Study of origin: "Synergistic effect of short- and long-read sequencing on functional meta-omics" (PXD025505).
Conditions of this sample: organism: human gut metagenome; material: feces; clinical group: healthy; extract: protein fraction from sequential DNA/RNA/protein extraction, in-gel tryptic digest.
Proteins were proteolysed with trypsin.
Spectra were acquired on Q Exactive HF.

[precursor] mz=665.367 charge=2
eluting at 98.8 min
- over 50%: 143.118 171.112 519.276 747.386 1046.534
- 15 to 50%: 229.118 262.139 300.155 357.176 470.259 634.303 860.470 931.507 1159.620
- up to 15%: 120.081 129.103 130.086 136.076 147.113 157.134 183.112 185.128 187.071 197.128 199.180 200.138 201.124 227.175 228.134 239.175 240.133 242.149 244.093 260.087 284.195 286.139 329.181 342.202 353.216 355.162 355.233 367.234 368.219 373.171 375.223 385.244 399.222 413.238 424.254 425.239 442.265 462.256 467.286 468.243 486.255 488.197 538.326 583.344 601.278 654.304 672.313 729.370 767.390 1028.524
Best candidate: GIIDAILDGSIDK
Match confidence: almost certain
Modifications: none | Calculated monoisotopic mass: 1328.7187 Da | Intensity explained: 82% | Bonds covered: 11 of 12 | Stretches of unproven order: G1-I2
Peak assignments: y1-18 (129.103), y1-17 (130.086), a2 (143.118), y1 (147.113), internal-AI-28 (157.134), b2 (171.112), internal-SI-18 (183.112), internal-AI (185.128), internal-DA (187.071), internal-II-28 (199.180), internal-SI (201.124), internal-II (227.175), internal-ID (229.118), internal-DGS (260.087), y2 (262.139), b3 (284.195), internal-LDG (286.139), internal-IDA (300.155), internal-IID (342.202), internal-LDGS (373.171), y3 (375.223), b4 (399.222), internal-IIDA (413.238), a5 (442.265), y4 (462.256), b5 (470.259), y5 (519.276), b6 (583.344), y6 (634.303), y7-18 (729.370), y7 (747.386), y8 (860.470), y9 (931.507), y10-18 (1028.524), y10 (1046.534), y11 (1159.620)